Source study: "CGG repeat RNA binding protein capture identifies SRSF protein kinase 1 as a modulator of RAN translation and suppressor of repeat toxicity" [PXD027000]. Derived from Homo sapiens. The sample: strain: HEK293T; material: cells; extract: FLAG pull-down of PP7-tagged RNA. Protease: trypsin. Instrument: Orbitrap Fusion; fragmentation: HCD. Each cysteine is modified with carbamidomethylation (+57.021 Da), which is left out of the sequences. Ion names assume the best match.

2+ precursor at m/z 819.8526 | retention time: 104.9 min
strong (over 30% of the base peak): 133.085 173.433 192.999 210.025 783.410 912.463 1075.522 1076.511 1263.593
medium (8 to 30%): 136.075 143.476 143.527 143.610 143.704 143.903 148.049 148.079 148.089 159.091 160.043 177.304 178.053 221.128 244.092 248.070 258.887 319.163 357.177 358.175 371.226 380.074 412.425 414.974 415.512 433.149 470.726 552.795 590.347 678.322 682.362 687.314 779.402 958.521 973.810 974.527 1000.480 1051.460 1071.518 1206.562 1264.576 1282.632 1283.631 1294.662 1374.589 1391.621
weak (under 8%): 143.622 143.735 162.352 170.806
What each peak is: 136.08 [imm Y]; 248.07 [b2]; 433.15 [b4]; 682.36 [y5]; 687.31 [y11-H2O++]; 783.41 [y6]; 912.46 [y7]; 1075.52 [y8]; 1206.56 [y9]; 1263.59 [y10]; 1374.59 [y11-NH3]; 1391.62 [y11]
Best hit: SCQGMYETMEQLR(+6.02)
How sure: very high
Mods: a heavy SILAC label on R13
From protein: TBC1 domain family member 10B (TBC1D10B, Q4KMP7)
Precursor neutral mass: 1637.691 Da